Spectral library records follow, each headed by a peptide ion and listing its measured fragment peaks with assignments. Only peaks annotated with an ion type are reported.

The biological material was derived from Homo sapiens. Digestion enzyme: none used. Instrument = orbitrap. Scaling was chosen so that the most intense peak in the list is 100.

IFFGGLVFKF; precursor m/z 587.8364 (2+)
120.081 100 F immonium
166.086 5 y_1
171.113 1 internal-GL
205.097 4 internal-FG
219.149 2 internal-VF-CO
228.134 11 internal-GGL
233.165 48 a_2
247.145 2 internal-VF
261.160 13 b_2
262.119 17 internal-FGG
267.150 7 internal-FF-CO
270.182 3 internal-GLV
276.171 20 y_2-H2O
277.155 3 y_2-NH3
294.181 20 y_2
295.145 2 internal-FF
327.203 10 y_5 2+
375.203 19 internal-FGGL
409.187 3 internal-FFGG
441.250 11 y_3
447.236 4 b_4-H2O
494.276 9 a_5
522.272 6 b_5
540.318 2 y_4
767.445 7 y_7
914.512 11 y_8
1061.580 2 y_9
Confidence in the match: 99%

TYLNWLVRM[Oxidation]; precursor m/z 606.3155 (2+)
136.076 58 Y immonium
159.092 9 W immonium
237.124 100 a_2
247.108 5 b_2-H2O
258.157 4 y_2-CH4SO
265.119 35 b_2
322.155 6 y_2
414.213 6 internal-LNW
421.223 5 y_3
470.308 12 y_4-CH4SO
534.308 11 y_4
656.388 15 y_5-CH4SO
720.386 7 y_5
770.430 45 y_6-CH4SO
834.428 15 y_6
883.514 48 y_7-CH4SO
947.514 9 y_7
Confidence in the match: 99%

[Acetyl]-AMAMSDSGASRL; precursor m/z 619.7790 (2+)
112.087 2 R-NH3 immonium
132.102 4 y_1
175.090 14 internal-MA-CO
203.066 3 internal-SD
203.085 10 internal-MA
216.098 2 internal-SGA
245.096 100 b_2
271.177 4 y_2-NH3
316.133 51 b_3
358.208 5 y_3-NH3
375.235 4 y_3
446.272 4 y_4
503.294 9 y_5
572.315 4 y_6-H2O
590.325 80 y_6
705.351 30 y_7
774.375 6 y_8-H2O
775.363 3 y_8-NH3
792.384 92 y_8
905.414 10 y_9-H2O
923.425 65 y_9
976.455 3 y_10-H2O
994.461 38 y_10
Confidence in the match: 99%

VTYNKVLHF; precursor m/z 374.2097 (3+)
110.071 55 H immonium
120.081 41 F immonium
136.076 83 Y immonium
166.086 7 y_1
173.128 14 a_2
223.155 4 internal-LH-CO
237.124 100 internal-TY-CO
243.145 12 internal-NK
247.109 5 internal-TY-H2O
251.150 14 internal-LH
265.119 9 internal-TY
285.135 9 y_2-H2O
303.145 54 y_2
341.255 5 internal-KVL
342.214 7 internal-NKV
350.220 8 internal-VLH
379.162 5 internal-TYN
416.228 19 y_3
455.297 9 internal-NKVL
478.314 8 internal-KVLH
515.298 6 y_4
588.314 4 b_5-H2O
606.324 7 b_5
643.393 10 y_5
757.435 27 y_6
Confidence in the match: 99%

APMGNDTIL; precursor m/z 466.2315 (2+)
132.102 100 y_1
141.102 81 a_2
169.097 79 b_2
245.186 7 y_2
282.127 7 b_3-H2O
286.123 12 internal-PMG
287.099 7 internal-GND
300.139 12 b_3
357.160 7 b_4
400.165 22 internal-PMGN
515.192 25 internal-PMGND
586.229 24 b_6
659.284 10 a_7
669.265 12 b_7-H2O
687.275 8 b_7
Confidence in the match: 99%

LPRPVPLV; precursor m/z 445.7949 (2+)
118.086 10 y_1
183.149 10 a_2
211.144 6 b_2
231.171 2 y_2
232.653 1 b_4 2+
328.223 3 y_3
350.219 1 b_3-NH3
353.229 1 internal-RPV
367.245 5 b_3
436.303 4 a_4
450.282 7 internal-PRPV
464.298 2 b_4
535.371 47 a_5
546.337 1 b_5-NH3
563.366 100 b_5
660.418 7 b_6
680.446 1 y_6
745.508 33 a_7
773.502 12 b_7
777.499 8 y_7
Confidence in the match: 99%